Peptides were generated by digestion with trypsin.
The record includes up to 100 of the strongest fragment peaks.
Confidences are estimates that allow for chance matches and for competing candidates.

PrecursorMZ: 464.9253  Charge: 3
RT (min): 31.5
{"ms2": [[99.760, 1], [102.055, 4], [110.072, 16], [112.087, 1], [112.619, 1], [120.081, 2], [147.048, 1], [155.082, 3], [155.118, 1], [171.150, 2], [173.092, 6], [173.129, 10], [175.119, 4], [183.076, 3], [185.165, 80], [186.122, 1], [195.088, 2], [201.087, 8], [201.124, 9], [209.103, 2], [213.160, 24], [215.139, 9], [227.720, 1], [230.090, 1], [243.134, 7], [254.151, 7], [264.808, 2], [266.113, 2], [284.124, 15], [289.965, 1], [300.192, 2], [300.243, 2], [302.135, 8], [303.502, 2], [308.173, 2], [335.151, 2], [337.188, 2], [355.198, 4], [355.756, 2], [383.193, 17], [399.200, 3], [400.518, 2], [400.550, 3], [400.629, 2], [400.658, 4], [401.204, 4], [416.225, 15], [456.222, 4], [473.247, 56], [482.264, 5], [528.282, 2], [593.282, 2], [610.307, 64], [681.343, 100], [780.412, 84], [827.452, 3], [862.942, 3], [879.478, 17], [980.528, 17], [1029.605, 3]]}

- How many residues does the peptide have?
  Number of residues: 14.

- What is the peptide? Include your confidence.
  * VLEATVVAHGPGSR | confident

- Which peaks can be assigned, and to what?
  y1+ 175.119 | y4+ 416.225 | y5+ 473.247 | y6+ 610.307 | y7+ 681.343 | y8+ 780.412 | y9+ 879.478 | y10+ 980.528 | b2+ 213.160 | y4-NH3+ 399.200 | y5-NH3+ 456.222 | y6-NH3+ 593.282 | a2+ 185.165 | int(GP) 155.082 | int(AT) 173.092 | int(TV-CO) 173.129 | int(EA-H2O) 183.076 | int(HG) 195.088 | int(EA) 201.087 | int(TV) 201.124 | int(AH) 209.103 | int(LE-CO) 215.139 | int(LE) 243.134 | int(EAT-H2O) 284.124 | int(TVV) 300.192 | int(EAT) 302.135 | int(VAH) 308.173 | int(EATV) 401.204 | imm E 102.055 | imm H 110.072 | imm R-NH3 112.087

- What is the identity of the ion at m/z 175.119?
  The signal at m/z 175.119 is annotated y1+: the last residue (R), charge 1+.